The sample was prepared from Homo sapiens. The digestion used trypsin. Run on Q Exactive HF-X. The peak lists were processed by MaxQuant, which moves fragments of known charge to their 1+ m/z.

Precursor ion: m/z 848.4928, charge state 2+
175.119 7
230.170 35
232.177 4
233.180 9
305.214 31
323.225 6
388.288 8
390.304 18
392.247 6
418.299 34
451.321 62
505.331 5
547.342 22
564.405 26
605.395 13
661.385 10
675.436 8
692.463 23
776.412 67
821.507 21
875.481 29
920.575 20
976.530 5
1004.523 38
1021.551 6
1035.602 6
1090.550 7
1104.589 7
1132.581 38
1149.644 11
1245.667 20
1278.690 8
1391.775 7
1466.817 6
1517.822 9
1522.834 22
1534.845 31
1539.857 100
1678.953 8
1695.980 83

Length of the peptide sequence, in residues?
Residue count: 9.

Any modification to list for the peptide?
Yes, specifically a TMTpro tag on the N-terminus and a TMTpro tag on K9.

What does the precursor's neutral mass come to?
The calculation (m/z − 1.00728) × 2 returns 1694.971 Da.

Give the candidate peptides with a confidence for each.
(tmtpro)-LENDVEQLK(tmtpro) (prob. 99%)

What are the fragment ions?
1695.980: parent
776.412: b_4
451.321: y_1
1004.523: b_6
1132.581: b_7
418.299: b_1
305.214: tag ion
875.481: b_5
564.405: y_2
692.463: y_3
547.342: b_2
821.507: y_4
920.575: y_5
1245.667: b_8
390.304: a_1
1149.644: y_7
661.385: b_3
1278.690: y_8
675.436: y_3-NH3
1104.589: a_7
1035.602: y_6
976.530: a_6

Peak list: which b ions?
b1, b2, b3, b4, b5, b6, b7 and b8.

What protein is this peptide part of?
Pleckstrin homology domain-containing family A member 7 (PLEKHA7, Q6IQ23), residues 781 to 789.

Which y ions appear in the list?
y1, y2, y3, y4, y5, y6, y7 and y8.